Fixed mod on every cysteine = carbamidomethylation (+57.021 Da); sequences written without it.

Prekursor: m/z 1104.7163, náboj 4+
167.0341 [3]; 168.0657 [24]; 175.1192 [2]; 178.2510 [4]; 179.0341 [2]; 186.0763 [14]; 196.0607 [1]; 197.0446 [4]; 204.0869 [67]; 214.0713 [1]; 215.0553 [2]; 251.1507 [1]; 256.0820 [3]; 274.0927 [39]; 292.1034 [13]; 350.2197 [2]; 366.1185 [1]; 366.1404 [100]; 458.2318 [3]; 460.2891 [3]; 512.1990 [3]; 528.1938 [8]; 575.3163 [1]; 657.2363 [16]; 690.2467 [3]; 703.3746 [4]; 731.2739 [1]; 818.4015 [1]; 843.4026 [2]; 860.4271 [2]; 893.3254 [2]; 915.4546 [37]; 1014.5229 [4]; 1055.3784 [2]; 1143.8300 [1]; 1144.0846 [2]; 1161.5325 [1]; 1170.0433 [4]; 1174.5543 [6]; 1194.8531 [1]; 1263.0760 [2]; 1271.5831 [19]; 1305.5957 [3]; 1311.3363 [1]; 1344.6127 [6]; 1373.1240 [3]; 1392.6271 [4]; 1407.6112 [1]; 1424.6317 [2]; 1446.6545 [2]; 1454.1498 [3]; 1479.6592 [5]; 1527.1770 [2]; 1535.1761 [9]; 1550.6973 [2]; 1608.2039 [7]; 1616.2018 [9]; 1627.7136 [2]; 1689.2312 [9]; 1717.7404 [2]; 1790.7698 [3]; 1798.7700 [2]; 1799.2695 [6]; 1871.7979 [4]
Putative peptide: GLTFQQNASSMCVPDQDTAIR, glycosylated (about 2077 Da of glycan, composition uncertain), probability 90%
Interpreted peaks:
168.0657	HexNAc-2H2O
175.1192	y1
186.0763	HexNAc-H2O
204.0869	HexNAc
366.1404	HexHexNAc
458.2318	y8++
460.2891	y4
512.1990	HexHexNAcFuc
528.1938	Hex2HexNAc
575.3163	y5
703.3746	y6
818.4015	y7
843.4026	b8-NH3
860.4271	b8
915.4546	y8
1014.5229	y9
1170.0433	Y0++
1174.5543	y10
1271.5831	Y1++
1305.5957	y11
1344.6127	Y1+Fuc++
1373.1240	Y2++
1392.6271	y12
1407.6112	b13-NH3
1424.6317	b13
1454.1498	Y3++
1479.6592	y13
1535.1761	Y4++
1550.6973	y14
1616.2018	Y5++

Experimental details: Sample species: Homo sapiens. The proteins were cleaved with trypsin. The measurements used Orbitrap Fusion Lumos as the mass spectrometer and HCD for fragmentation.